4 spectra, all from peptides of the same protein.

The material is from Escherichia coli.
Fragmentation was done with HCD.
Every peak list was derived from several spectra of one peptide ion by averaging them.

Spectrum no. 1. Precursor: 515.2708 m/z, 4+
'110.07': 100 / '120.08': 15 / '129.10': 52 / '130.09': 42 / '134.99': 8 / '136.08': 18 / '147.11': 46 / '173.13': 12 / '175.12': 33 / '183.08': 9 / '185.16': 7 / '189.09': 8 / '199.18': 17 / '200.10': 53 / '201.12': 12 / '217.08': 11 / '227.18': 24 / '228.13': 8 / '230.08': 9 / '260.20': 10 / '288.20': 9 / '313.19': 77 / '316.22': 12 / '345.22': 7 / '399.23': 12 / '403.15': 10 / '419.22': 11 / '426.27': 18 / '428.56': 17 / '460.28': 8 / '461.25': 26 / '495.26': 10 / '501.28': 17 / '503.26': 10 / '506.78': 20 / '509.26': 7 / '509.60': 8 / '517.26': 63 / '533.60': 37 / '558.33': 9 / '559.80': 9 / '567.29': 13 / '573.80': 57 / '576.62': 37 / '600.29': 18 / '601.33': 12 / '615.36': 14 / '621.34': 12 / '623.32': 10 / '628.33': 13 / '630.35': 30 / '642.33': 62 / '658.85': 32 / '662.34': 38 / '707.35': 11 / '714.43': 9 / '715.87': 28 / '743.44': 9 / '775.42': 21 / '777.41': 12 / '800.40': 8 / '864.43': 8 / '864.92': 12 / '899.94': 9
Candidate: RLEERGYEIHISDEALK
Match confidence: 99%
Fragment matches: 110.07 (Imm-H), 517.26 (b8++), 642.33 (b10++), 573.80 (b9++), 129.10 (y1-H2O), 147.11 (y1), 130.09 (y1-NH3), 662.34 (y6), 533.60 (b13+++), 576.62 (b14+++), 775.42 (y7), 136.08 (Imm-Y), 600.29 (b15+++), 428.56 (b10+++), 864.92 (b14++ 13C), 173.13 (int IS-CO), 399.23 (b3), 201.12 (int IS), 495.26 (b12+++), 403.15 (int SDEA), 260.20 (y2), 899.94 (b15++), 864.43 (b14++), 460.28 (y4)

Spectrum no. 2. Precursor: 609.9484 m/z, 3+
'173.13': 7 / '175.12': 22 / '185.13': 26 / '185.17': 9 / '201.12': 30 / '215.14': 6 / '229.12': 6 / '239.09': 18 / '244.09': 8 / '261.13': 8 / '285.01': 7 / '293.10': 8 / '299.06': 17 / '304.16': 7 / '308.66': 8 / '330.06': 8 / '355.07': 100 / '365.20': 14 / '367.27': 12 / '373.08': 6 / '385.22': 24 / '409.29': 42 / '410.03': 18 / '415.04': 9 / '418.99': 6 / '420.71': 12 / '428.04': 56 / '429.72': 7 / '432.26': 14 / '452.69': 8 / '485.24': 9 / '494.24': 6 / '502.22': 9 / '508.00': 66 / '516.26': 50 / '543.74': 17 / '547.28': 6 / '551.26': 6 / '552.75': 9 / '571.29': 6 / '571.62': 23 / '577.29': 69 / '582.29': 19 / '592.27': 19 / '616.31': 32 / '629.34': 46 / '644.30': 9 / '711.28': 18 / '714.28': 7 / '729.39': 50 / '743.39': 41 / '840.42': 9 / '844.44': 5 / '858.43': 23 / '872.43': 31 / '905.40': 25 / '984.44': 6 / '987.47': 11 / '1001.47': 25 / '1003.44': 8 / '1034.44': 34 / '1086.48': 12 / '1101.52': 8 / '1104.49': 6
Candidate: RLDMLNEELS[Phospho]DKER
Match confidence: 99%
Fragment matches: 577.29 (precursor-H3PO4+++), 516.26 (b4), 729.39 (y6-H3PO4), 629.34 (b5), 743.39 (b6), 616.31 (y5-H3PO4), 872.43 (b7), 201.12 (int LD-CO), 1001.47 (b8), 385.22 (b3), 858.43 (y7-H3PO4), 175.12 (y1), 432.26 (y3), 365.20 (y6-H3PO4++), 987.47 (y8-H3PO4), 244.09 (int NE), 308.66 (y5-H3PO4++), 1101.52 (y9-H3PO4), 304.16 (y2), 714.28 (y5), 429.72 (y7-H3PO4++), 229.12 (int LD), 551.26 (y9-H3PO4++), 984.44 (b8-NH3), 494.24 (y8-H3PO4++), 547.28 (y4), 844.44 (a7)

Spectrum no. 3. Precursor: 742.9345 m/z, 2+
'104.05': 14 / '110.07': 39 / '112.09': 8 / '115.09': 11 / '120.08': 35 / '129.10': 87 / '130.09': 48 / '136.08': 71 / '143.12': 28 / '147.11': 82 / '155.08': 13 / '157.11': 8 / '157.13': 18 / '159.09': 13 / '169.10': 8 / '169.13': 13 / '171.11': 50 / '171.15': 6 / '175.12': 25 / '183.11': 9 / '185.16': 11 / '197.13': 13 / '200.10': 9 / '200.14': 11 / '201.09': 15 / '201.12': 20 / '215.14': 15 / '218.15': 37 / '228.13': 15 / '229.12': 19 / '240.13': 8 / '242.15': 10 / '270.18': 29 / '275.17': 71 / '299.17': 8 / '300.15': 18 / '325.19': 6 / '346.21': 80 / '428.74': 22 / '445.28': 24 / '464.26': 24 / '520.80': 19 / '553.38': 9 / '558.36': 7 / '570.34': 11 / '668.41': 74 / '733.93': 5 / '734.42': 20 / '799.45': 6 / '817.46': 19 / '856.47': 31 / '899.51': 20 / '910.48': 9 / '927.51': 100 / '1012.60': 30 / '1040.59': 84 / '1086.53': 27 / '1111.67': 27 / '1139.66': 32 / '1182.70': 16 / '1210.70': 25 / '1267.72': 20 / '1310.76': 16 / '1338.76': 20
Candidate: RVLALDMGALVAGAK
Match confidence: 99%
Fragment matches: 927.51 (b9), 129.10 (y1-H2O), 1040.59 (b10), 147.11 (y1), 346.21 (y4), 668.41 (b6), 275.17 (y3), 171.11 (int VA), 130.09 (y1-NH3), 218.15 (y2), 1139.66 (b11), 856.47 (b8), 1012.60 (a10), 143.12 (int VA-CO), 1111.67 (a11), 1210.70 (b12), 445.28 (y5), 464.26 (b9++), 428.74 (b8++), 1267.72 (b13), 201.12 (y2-NH3), 1338.76 (b14), 899.51 (a9), 734.42 (precursor-NH3++), 817.46 (y9), 229.12 (int LD), 520.80 (b10++), 300.15 (int ALD), 1182.70 (a12), 1310.76 (y14-H2O), 228.13 (int VAG), 104.05 (Imm-M), 200.14 (y2-H2O), 570.34 (b11++), 242.15 (int GAL), 553.38 (b5), 200.10 (int AGA), 910.48 (b9-NH3), 112.09 (Imm-R-NH3), 299.17 (int VAGA), 558.36 (y6), 799.45 (b7), 733.93 (precursor-H2O++)

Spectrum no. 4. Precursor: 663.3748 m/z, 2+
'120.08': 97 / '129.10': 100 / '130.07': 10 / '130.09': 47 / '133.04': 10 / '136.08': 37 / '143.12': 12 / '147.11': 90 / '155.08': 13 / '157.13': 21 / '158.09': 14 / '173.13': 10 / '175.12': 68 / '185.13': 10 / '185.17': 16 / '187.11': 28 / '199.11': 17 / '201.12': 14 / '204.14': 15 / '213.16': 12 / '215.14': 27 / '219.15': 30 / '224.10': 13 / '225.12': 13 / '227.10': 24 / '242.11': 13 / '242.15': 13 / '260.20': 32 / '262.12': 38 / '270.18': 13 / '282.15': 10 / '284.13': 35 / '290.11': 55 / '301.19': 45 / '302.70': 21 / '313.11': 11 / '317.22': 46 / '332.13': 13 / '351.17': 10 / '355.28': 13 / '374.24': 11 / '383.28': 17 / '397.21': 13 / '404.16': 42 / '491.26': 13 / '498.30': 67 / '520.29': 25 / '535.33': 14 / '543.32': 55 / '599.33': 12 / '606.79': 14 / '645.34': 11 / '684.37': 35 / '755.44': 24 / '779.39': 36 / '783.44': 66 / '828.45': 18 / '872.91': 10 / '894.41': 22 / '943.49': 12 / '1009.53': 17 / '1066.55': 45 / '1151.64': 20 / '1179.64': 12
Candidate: RIIN[Deamidated]GEVPEGLK
Match confidence: 99%
Fragment matches: 129.10 (y1-H2O), 147.11 (y1), 498.30 (b4), 783.44 (b7), 543.32 (y5), 130.09 (y1-NH3), 317.22 (y3), 1066.55 (b10), 684.37 (b6), 284.13 (int PEG), 260.20 (y2), 755.44 (a7), 1151.64 (y11-H2O), 828.45 (y8), 1009.53 (b9), 383.28 (b3), 397.21 (int PEGL), 355.28 (a3), 943.49 (y9), 1179.64 (b11)

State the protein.
Chaperone protein ClpB (clpB, P63284).

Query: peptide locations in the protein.
RIINGEVPEGLK (222-233), RVLALDMGALVAGAK (236-250), RLDMLNEELSDKER (440-453), RLEERGYEIHISDEALK (785-801).

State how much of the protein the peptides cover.
The sequence coverage is 58 of 857 residues, equal to 7%.